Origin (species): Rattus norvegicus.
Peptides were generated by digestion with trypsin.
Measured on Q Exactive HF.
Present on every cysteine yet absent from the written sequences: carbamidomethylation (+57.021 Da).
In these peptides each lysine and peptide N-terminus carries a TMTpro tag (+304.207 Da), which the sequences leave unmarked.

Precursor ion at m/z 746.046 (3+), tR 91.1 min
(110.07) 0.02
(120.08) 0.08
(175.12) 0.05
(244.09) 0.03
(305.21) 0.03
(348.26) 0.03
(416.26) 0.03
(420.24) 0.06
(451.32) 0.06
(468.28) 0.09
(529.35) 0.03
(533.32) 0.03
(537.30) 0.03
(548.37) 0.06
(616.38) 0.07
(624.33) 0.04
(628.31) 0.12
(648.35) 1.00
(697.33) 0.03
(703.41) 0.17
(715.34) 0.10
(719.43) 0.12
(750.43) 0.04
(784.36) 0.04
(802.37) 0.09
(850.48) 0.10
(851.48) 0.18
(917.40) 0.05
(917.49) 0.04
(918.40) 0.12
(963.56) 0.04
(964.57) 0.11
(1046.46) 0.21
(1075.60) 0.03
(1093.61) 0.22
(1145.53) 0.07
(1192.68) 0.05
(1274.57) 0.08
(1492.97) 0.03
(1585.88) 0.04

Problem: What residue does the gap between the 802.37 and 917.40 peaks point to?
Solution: gap=115.03; residue=aspartate (D); residue mass=115.03

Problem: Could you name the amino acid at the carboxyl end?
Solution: The residue is arginine (R).

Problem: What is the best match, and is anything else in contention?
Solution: YCSSDQVEIFSSLLQR (0.99)

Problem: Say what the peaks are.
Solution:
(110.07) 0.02 n/a
(120.08) 0.08 imm(F)
(175.12) 0.05 y1
(244.09) 0.03 n/a
(305.21) 0.03 tag ion
(348.26) 0.03 n/a
(416.26) 0.03 y3
(420.24) 0.06 n/a
(451.32) 0.06 n/a
(468.28) 0.09 b1
(529.35) 0.03 y4
(533.32) 0.03 n/a
(537.30) 0.03 n/a
(548.37) 0.06 n/a
(616.38) 0.07 y5
(624.33) 0.04 n/a
(628.31) 0.12 b2
(648.35) 1.00 n/a
(697.33) 0.03 b3-H2O
(703.41) 0.17 y6
(715.34) 0.10 b3
(719.43) 0.12 n/a
(750.43) 0.04 n/a
(784.36) 0.04 b4-H2O
(802.37) 0.09 b4
(850.48) 0.10 y7
(851.48) 0.18 n/a
(917.40) 0.05 b5
(917.49) 0.04 n/a
(918.40) 0.12 n/a
(963.56) 0.04 y8
(964.57) 0.11 n/a
(1046.46) 0.21 n/a
(1075.60) 0.03 n/a
(1093.61) 0.22 n/a
(1145.53) 0.07 n/a
(1192.68) 0.05 n/a
(1274.57) 0.08 n/a
(1492.97) 0.03 n/a
(1585.88) 0.04 n/a

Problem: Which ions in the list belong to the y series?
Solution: y1, y3, y4, y5, y6, y7 and y8.